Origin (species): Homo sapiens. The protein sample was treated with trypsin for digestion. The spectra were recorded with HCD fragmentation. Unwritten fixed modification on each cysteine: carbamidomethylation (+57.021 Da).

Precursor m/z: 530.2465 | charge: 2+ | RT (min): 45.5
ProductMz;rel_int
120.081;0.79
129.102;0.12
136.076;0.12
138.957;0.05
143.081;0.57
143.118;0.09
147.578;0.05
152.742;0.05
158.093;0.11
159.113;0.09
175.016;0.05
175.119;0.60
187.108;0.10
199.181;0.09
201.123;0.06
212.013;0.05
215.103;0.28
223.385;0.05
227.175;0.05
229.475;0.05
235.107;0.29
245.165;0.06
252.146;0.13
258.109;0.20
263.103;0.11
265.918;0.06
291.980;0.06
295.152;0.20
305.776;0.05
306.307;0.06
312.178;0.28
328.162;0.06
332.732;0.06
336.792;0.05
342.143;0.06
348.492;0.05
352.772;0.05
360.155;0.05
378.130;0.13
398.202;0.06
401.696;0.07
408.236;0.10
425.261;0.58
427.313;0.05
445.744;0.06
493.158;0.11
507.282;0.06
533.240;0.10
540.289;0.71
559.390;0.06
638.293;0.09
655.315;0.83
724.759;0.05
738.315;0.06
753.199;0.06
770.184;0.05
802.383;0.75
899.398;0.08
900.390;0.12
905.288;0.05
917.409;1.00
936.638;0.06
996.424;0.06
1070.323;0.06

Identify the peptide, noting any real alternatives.
[Carbamyl]-VDFDDIHR
How sure: high, 99%

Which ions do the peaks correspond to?
120.081 = immonium F | 143.081 = b1 | 158.093 = y1-NH3 | 175.119 = y1 | 235.107 = internal DF-CO | 258.109 = b2 | 263.103 = internal DF | 295.152 = y2-NH3 | 312.178 = y2 | 328.162 = y5^2 | 378.130 = internal DFD | 401.696 = y6^2 | 408.236 = y3-NH3 | 425.261 = y3 | 493.158 = internal DFDD | 540.289 = y4 | 638.293 = y5-NH3 | 655.315 = y5 | 802.383 = y6 | 899.398 = y7-H2O | 900.390 = y7-NH3 | 917.409 = y7